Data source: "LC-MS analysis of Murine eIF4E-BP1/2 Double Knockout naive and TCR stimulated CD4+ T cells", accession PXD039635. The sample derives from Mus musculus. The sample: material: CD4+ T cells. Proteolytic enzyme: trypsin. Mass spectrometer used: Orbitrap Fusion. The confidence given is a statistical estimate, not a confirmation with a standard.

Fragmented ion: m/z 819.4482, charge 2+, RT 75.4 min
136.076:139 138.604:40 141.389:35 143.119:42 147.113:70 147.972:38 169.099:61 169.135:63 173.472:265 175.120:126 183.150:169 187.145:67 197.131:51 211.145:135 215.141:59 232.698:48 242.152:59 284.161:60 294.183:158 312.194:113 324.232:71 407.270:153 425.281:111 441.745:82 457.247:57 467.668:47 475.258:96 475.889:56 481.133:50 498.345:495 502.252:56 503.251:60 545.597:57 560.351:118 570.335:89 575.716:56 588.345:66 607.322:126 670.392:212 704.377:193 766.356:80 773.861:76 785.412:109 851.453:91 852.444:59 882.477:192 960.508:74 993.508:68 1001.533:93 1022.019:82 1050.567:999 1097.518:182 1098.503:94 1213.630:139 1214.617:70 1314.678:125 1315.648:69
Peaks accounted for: 175.120: y(1), 498.345: y(4), 670.392: y(6), 785.412: y(7), 882.477: y(8), 441.745: y(8)^2, 1050.567: y(10), 1213.630: y(11), 607.322: y(11)^2, 1314.678: y(12), 211.145: b(2), 324.232: b(3), 425.281: b(4), 588.345: b(5), 407.270: b(4)-H2O, 570.335: b(5)-H2O, 183.150: a(2), 560.351: a(5), 169.099: PA internal, 187.145: LT-CO internal, 197.131: LT-H2O internal, 215.141: LT internal, 294.183: PLT-H2O internal, 312.194: PLT internal, 475.258: PLTY internal, 136.076: imm. Y
Ranked matches: {"LPLTYPAPN(+0.98)GDPILR": "near certain, 99%"}
Modified residues: deamidation on N9; Elemental formula: C76H120N18O22; Monoisotopic mass: 1636.8825 Da; Share of listed intensity explained: 64%; Bonds covered: 9 of 14; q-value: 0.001; Protein: Protein unc-13 homolog D (Unc13d, B2RUP2); Position in protein: 1041-1055; Precursor neutral mass: 1636.882 Da; Order not shown by the fragments: L1-P2, P6-A7, G10-D11, P12-L14